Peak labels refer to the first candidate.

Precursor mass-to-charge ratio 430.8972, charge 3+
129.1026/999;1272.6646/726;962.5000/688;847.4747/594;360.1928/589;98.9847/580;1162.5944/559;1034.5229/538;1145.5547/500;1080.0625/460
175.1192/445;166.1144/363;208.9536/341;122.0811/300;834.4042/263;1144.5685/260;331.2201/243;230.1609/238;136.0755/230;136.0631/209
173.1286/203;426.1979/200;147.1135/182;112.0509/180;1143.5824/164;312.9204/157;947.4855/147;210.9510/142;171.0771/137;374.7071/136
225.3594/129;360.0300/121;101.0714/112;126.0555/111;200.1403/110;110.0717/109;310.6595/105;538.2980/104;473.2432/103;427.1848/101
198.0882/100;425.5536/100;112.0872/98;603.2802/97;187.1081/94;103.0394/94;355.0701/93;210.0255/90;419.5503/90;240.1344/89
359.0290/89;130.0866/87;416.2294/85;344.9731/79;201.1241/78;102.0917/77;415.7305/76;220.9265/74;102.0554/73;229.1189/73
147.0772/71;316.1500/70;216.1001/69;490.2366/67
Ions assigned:
101.07 a1
112.09 immonium R-NH3
129.10 y1-H2O
130.09 y1-NH3
147.11 y1
198.09 b2-H2O
216.10 b2
230.16 y3(2+)
316.15 int. SLD
374.71 y6(2+)
415.73 y7-NH3(2+)
426.20 b4-H2O
427.18 b4-NH3
473.24 y8-NH3(2+)
538.30 y9(2+)
847.47 y7
962.50 y8
1144.57 b10
Proposed peptides:
* QSLDVSSDRRK: 99%
PTMs: none | Precursor mass error: +0.8 ppm | Matched intensity: 30%

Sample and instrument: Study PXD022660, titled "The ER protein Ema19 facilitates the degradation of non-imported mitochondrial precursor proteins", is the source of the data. Species in the dataset: Chlamydomonas reinhardtii and Saccharomyces cerevisiae. Conditions of this sample: material: cell lysate; medium: full medium with 2% glucose; extract: GFP-Trap co-immunoprecipitation, on-bead tryptic digest. Digested with trypsin. Which instrument? Q Exactive HF. Peaks come from MaxQuant's processed lists, in which most multiply charged fragments are given as 1+.